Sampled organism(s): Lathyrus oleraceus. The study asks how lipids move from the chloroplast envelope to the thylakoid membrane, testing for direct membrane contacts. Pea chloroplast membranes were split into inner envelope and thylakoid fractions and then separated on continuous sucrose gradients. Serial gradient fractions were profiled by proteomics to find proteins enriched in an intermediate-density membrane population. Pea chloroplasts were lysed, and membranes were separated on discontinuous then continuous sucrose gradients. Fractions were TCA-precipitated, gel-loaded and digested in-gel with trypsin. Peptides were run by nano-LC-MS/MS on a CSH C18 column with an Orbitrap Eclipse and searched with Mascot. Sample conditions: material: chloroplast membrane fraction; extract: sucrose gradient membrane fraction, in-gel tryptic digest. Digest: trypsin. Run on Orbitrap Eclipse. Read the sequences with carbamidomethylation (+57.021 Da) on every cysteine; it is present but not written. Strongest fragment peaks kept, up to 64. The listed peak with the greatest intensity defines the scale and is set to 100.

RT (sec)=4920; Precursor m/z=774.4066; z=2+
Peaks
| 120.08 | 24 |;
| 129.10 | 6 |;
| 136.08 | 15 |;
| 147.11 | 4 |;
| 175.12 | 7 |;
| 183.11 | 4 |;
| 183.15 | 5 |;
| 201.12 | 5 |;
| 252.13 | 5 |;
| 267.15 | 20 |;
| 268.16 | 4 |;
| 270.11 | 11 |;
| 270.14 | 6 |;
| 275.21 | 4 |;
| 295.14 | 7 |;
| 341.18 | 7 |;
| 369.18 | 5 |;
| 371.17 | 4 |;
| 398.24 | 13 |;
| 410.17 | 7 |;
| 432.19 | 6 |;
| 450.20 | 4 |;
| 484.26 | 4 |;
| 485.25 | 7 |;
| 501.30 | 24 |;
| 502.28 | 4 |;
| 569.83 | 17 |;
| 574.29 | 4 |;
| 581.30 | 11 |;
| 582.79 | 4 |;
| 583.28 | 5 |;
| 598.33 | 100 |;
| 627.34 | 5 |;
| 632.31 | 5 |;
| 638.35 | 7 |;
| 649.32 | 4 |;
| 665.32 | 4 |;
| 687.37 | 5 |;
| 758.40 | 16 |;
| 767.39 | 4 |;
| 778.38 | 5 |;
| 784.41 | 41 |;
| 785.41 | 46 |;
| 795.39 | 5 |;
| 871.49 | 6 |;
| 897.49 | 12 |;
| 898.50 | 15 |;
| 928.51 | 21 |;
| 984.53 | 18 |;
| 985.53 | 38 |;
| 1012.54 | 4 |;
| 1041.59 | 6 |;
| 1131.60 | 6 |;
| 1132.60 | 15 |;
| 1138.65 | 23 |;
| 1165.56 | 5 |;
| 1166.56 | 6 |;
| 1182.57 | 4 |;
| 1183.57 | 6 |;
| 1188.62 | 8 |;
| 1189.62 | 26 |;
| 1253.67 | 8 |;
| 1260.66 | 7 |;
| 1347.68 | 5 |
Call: FFDPLGLAADPEKK - firm, 99%
Formula: C73H110N16O21
Theoretical neutral mass: 1546.8031 Da
Precursor error: -2.9 ppm
Cleavages seen: 10 of 13
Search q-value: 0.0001
Precursor neutral mass: 1546.799 Da
Order not fixed by the main ion series: A9-D10, P11-E12
Fragment matches: 120.08 (immonium F), 129.10 (y(1)-H2O), 147.11 (y(1)), 267.15 (a(2)), 268.16 (internal PLG), 275.21 (y(2)), 295.14 (b(2)), 410.17 (b(3)), 501.30 (y(4)), 569.83 (y(11)^2+), 627.34 (y(12)^2+), 687.37 (y(6)), 758.40 (y(7)), 871.49 (y(8)), 928.51 (y(9)), 1041.59 (y(10)), 1138.65 (y(11)), 1253.67 (y(12))
Likely co-fragmented peptide: LSSAGFSIWPPTQR, 2+, precursor 773.90. Ions: 175.12 (y(1)), 201.12 (b(2)), 598.33 (y(5)), 784.41 (y(6)), 897.49 (y(7)), 984.53 (y(8)), 1131.60 (y(9)), 1188.62 (y(10))